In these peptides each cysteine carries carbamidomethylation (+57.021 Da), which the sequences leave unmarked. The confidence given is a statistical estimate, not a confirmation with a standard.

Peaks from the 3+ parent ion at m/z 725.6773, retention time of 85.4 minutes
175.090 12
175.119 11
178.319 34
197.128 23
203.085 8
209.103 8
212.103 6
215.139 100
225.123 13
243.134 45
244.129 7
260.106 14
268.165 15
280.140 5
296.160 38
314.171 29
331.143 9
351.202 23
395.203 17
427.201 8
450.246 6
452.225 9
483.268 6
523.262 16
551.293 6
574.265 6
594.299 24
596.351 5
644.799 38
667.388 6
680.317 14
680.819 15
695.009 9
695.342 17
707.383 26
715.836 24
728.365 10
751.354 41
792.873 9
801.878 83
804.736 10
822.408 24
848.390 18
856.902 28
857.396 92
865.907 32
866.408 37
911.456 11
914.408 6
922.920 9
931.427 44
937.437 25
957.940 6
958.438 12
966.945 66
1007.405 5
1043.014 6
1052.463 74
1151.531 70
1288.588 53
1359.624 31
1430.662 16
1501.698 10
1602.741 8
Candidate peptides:
1. ELAMQTAAAHVDDDLAQGYR	very high
Modified residues: none
Monoisotopic mass: 2174.0062 Da
Precursor mass error: +1.8 ppm
Backbone bonds with an ion: 17 of 19
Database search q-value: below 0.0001
Observed mass: 2174.010 Da
Order not shown by the fragments: E1-L2, G18-Y19
Assigned peaks: 215.139 is a2 | 857.396 is y16-NH3^2 | 801.878 is y15^2 | 1052.463 is y9 | 1151.531 is y10 | 966.945 is y18^2 | 1288.588 is y11 | 243.134 is b2 | 931.427 is y17^2 | 751.354 is y14^2 | 644.799 is y11^2 | 296.160 is b3-H2O | 866.408 is y16^2 13C | 865.907 is y16^2 | 1359.624 is y12 | 314.171 is b3 | 856.902 is y16-H2O^2 | 707.383 is y6 | 937.437 is y8 | 594.299 is y5 | 822.408 is y7 | 715.836 is y13^2 | 395.203 is y3 | 523.262 is y4 | 1430.662 is y13 | 680.819 is y12^2 13C | 260.106 is internal MQ | 680.317 is y12^2 | 225.123 is b2-H2O | 958.438 is y18-NH3^2 | 175.090 is internal AM-CO | 175.119 is y1 | 1501.698 is y14 | 331.143 is internal AMQ | 792.873 is y15-H2O^2 | 922.920 is y17-NH3^2 | 209.103 is internal AH | 203.085 is internal AM | 1602.741 is y15 | 427.201 is b4-H2O | 244.129 is internal TAA | 957.940 is y18-H2O^2 | 280.140 is internal AAH

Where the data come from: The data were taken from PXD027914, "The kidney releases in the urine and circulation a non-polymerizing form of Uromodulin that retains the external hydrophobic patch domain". Proteolysis: trypsin. MS/MS fragmentation: HCD.